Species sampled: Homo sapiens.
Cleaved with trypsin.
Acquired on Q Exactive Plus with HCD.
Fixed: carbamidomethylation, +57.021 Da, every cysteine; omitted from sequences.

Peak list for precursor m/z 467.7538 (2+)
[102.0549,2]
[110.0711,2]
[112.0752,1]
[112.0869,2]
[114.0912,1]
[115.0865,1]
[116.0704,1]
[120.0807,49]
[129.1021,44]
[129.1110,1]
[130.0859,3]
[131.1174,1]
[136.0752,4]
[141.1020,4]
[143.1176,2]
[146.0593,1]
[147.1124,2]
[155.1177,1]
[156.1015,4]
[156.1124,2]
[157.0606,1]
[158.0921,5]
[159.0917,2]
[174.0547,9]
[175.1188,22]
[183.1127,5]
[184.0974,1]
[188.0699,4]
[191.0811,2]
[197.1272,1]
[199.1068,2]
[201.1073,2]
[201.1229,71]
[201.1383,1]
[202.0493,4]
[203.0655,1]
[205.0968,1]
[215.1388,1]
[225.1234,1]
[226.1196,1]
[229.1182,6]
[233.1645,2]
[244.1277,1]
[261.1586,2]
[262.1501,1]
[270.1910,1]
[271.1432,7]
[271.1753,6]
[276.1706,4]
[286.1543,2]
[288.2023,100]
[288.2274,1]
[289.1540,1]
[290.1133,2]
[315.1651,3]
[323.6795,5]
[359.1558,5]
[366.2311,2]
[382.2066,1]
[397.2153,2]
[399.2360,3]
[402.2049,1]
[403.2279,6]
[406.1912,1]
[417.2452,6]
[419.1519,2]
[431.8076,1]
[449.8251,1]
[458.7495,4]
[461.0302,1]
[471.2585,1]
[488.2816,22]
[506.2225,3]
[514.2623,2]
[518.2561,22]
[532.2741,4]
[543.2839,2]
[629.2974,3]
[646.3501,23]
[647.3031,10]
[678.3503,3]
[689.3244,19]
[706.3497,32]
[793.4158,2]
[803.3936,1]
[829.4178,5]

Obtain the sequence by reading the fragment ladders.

Precursor neutral mass is 933.493 Da (m/z 467.7538, charge state 2+).

Reading the y ions from the C-terminus, with water plus a proton (19.018) as the start:
y1 175.1188: +156.1010 = R
y2 288.2023: +113.0835 = L/I
y3 403.2279: +115.0256 = D
y4 518.2561: +115.0282 = D
y5 646.3501: +128.0940 = K
y6 793.4158: +147.0657 = F
Whole peptide (MH+) minus the last y ion: 141.08 = L/I with the terminal +27.99

Starting from a proton (1.007), the b series reads from the N-terminus:
b? 289.1540: +288.1467 = a gap, not read here
b? 417.2452: +128.0912 = K
b? 532.2741: +115.0289 = D
b? 647.3031: +115.0290 = D
From the last b ion up to MH+ less water: 269.19 = a gap (could be L/I + R, in either order)

Matched to (fo)-LFKDDIR, 933.492 Da calc. The mass differences alone cannot distinguish L from I.

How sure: 90%
Assignments: y1 = 175.1188; y2 = 288.2023; y3 = 403.2279; y4 = 518.2561; y5 = 646.3501; y5²⁺ = 323.6795; y6 = 793.4158; y6²⁺ = 397.2153; b2 = 289.1540; b3 = 417.2452; b4 = 532.2741; b5 = 647.3031; y1-NH3 = 158.0921; y2-H2O = 270.1910; y2-NH3 = 271.1753; y5-NH3²⁺ = 315.1651; b2-H2O = 271.1432; b3-H2O = 399.2360; b4-H2O = 514.2623; b5-H2O = 629.2974; a1 = 114.0912; a2 = 261.1586; p-H2O²⁺ = 458.7495; DI-CO internal = 201.1229; DI internal = 229.1182; KD internal = 244.1277; FK internal = 276.1706; KDD internal = 359.1558; FKDD internal = 506.2225; immonium R-NH3 = 112.0869; immonium F = 120.0807